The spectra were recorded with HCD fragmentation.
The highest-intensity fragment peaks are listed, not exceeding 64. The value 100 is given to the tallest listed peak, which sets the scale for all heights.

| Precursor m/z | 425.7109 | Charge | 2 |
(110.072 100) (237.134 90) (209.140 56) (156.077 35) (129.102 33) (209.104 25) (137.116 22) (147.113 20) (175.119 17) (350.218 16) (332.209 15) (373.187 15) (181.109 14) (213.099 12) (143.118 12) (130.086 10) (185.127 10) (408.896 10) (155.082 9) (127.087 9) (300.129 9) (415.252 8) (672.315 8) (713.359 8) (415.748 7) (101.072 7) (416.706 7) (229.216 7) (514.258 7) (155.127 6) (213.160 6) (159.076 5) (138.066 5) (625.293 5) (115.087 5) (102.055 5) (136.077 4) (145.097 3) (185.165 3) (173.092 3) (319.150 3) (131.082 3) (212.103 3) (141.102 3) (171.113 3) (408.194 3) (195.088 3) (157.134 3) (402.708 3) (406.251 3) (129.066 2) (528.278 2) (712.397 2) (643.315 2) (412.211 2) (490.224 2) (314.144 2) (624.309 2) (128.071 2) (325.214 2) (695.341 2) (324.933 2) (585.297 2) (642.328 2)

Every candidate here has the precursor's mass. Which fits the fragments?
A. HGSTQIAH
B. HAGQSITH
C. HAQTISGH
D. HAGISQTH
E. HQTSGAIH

C fits best. The b and y ions that match come to 5 for A, 6 for B, 8 for C, 6 for D and 4 for E.

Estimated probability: 99%
Ion assignments:
  101.072 imm(Q)
  110.072 imm(H)
  138.066 y1-H2O
  156.077 y1
  181.109 a2
  195.088 y2-H2O
  209.104 b2
  213.099 y2
  300.129 y3
  319.150 b3-H2O
  416.706 precursor-H2O²⁺
  514.258 y5
  624.309 y6-H2O
  625.293 y6-NH3
  642.328 y6
  695.341 b7
  713.359 y7